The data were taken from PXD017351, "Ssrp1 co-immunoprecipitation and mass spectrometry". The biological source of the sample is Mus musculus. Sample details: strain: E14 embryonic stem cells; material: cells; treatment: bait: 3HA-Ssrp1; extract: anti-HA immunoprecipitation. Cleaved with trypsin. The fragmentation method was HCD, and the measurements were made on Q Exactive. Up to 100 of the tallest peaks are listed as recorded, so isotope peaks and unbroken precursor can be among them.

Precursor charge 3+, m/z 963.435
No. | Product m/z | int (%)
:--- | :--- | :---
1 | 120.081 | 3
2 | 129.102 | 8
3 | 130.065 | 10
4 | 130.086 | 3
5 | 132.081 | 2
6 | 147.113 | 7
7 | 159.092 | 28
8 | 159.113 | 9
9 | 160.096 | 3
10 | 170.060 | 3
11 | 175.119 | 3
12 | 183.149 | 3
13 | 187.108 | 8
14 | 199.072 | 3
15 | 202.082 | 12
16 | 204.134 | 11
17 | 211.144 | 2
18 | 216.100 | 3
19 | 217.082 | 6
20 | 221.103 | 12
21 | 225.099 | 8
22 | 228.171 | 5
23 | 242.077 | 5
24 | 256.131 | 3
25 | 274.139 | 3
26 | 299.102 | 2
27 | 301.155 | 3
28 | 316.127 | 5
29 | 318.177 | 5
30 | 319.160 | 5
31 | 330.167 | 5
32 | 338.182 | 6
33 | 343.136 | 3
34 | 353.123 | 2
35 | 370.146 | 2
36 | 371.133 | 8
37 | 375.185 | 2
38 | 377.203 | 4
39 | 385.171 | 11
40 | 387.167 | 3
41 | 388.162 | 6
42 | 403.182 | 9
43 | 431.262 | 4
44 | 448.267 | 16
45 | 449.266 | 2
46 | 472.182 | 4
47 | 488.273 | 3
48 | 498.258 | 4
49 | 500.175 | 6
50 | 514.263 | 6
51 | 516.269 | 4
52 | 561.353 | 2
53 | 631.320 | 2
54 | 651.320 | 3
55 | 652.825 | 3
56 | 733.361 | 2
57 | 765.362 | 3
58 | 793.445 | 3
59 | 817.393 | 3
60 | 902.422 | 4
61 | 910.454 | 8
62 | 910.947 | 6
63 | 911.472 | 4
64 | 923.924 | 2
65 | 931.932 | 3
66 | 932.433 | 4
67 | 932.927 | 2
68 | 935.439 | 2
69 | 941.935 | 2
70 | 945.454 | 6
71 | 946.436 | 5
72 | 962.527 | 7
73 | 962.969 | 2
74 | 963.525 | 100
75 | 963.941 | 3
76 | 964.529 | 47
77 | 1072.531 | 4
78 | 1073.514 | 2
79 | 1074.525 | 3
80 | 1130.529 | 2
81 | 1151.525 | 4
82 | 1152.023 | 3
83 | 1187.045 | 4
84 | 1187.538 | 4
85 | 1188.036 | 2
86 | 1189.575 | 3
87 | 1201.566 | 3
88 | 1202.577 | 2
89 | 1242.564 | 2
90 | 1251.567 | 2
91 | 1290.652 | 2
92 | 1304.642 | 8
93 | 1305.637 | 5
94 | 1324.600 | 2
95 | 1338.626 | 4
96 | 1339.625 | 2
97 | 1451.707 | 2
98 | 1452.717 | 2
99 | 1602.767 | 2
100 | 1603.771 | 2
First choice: SNWEAGNTFTC[+58.0055]S[-18.0106]VLHEGLHNHHTEK
Chance of being right: 0.10
Other candidates: SNWEAGNT[-18.0106]FTC[+58.0055]SVLHEGLHNHHTEK (confidence 0.10); SNWEAGNTFT[-18.0106]C[+58.0055]SVLHEGLHNHHTEK (confidence 0.10)
Precursor neutral mass: 2887.283 Da
Assignments for the first candidate:
120.08: immonium F
129.10: y(1)-H2O
130.09: y(1)-NH3
147.11: y(1)
159.09: immonium W
160.10: immonium W isotope
202.08: b(2)
370.15: b(3)-H2O
371.13: b(3)-NH3
377.20: y(3)
387.17: WEA internal
388.16: b(3)
500.18: b(4)-NH3
514.26: y(4)
651.32: y(5)
765.36: y(6)
902.42: y(7)
932.43: y(16)-H2O++
932.93: y(16)-H2O++ isotope
1072.53: y(9)
1201.57: y(10)
1202.58: y(10) isotope
1242.56: y(22)-NH3++
1338.63: y(11)
1339.63: y(11) isotope
1451.71: y(12)
1452.72: y(12) isotope
1602.77: y(14)-NH3
1603.77: y(14)-NH3 isotope